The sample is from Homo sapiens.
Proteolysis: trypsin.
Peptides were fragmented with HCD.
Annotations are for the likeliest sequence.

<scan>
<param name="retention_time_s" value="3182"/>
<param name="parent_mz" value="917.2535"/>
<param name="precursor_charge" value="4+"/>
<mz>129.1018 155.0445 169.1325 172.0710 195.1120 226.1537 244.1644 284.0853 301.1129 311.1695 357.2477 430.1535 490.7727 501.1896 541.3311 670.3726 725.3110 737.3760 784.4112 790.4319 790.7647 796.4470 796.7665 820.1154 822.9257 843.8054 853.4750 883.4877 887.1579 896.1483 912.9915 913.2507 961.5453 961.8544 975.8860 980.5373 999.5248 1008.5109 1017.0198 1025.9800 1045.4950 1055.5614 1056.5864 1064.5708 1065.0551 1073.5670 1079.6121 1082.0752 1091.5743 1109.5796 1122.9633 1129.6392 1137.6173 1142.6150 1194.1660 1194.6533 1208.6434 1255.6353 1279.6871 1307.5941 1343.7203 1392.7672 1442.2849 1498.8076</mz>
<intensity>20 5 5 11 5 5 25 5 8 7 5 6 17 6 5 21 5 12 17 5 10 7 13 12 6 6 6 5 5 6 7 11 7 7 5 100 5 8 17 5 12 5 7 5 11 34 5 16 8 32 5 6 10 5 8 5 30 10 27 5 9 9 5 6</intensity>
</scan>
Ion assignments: y9+ (980.5373) | b19++ (1073.5670) | y10+ (1109.5796) | y11+ (1208.6434) | y12+ (1279.6871) | y2+ (244.1644) | y6+ (670.3726) | y1-H2O+ (129.1018) | b18++ (1017.0198) | y7+ (784.4112) | y9++ (490.7727) | b9+ (1045.4950) | b22+++ (820.1154) | b2+ (172.0710) | b19-NH3++ (1065.0551) | b20++ (1137.6173) | b11+ (1255.6353) | y13+ (1392.7672) | b24++ (1343.7203) | b3+ (301.1129) | b21++ (1194.1660) | b18-NH3++ (1008.5109) | y10-H2O+ (1091.5743) | b21+++ (796.4470) | parent-NH3++++ (912.9915) | PVN internal (311.1695) | b24+++ (896.1483) | b14++ (822.9257) | b27++ (1498.8076) | b4+ (430.1535) | b5+ (501.1896) | b19-H2O++ (1064.5708) | y29+++ (1079.6121) | y8+ (883.4877) | b3-NH3+ (284.0853) | b7-NH3+ (725.3110) | y3+ (357.2477) | b2-NH3+ (155.0445) | y2-H2O+ (226.1537)
Proposed sequence: GNEEAQIFRPLKFNTTSVIKIAVEPVNPSELPK (confident, 99%)
Mods: none; Formula: C166H269N43O50; Observed mass: 3664.985 Da; Order taken from the database: G1-N2, Q6-R9, P10-L11, K12-N14, T15-V18, P28-E30, P32-K33